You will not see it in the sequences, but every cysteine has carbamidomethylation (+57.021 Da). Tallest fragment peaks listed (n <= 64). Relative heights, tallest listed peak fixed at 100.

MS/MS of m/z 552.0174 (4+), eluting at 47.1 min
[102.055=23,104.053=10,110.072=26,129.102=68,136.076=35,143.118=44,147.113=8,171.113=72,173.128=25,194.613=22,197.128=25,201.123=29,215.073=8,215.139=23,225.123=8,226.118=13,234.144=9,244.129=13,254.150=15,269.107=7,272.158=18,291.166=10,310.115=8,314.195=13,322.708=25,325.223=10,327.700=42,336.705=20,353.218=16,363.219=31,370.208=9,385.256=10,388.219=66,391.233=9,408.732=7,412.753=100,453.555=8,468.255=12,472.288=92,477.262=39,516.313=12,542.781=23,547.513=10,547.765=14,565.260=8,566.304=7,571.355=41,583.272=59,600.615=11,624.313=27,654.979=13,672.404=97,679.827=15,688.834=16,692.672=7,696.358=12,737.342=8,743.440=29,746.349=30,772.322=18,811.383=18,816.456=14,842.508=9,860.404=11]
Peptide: ELDKDLDEYMHGDKKPGSK
Estimated probability: 99%
Mods: none
Elemental formula: C94H149N25O34S
Calculated monoisotopic mass: 2204.0419 Da
Error: -0.7 ppm
Organism: Mus musculus
Observed mass: 2204.040 Da
Matched peaks: y1+ +K 147.113, y2+ +S 234.144, y3+ +G 291.166, y4+ +P 388.219, y4++ 194.613, y5+ +K 516.313, y6++ +K 322.708, y8+ +GD 816.456, y8++ 408.732, y9++ +H 477.262, y10++ +M 542.781, y11++ +Y 624.313, y12++ +E 688.834, y13++ +D 746.349, y15++ +DL 860.404, y17+++ +DK 654.979, y18+++ +L 692.672, y1-H2O+ 129.102, y4-H2O+ 370.208, y6-NH3++ 314.195, y12-H2O++ 679.827, y13-H2O++ 737.342, b2-H2O+ 225.123, b5-H2O+ 583.272, b6-H2O+ 696.358, b7-H2O+ 811.383, b13-H2O++ 772.322, a1+ 102.055, a2+ 215.139, prec-H2O++++ 547.513, prec-NH3++++ 547.765, internal DK 244.129, internal MH 269.107, internal HGD 310.115, M immonium 104.053, H immonium 110.072, Y immonium 136.076

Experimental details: The biological source of the sample is Mus musculus. The sample: strain: mHippoE-2; material: hippocampal cell line lysate; extract: RNA pulldown, streptavidin-agarose, biotin elution. Peptides were generated by digestion with trypsin. The instrument in this experiment was Q Exactive HF.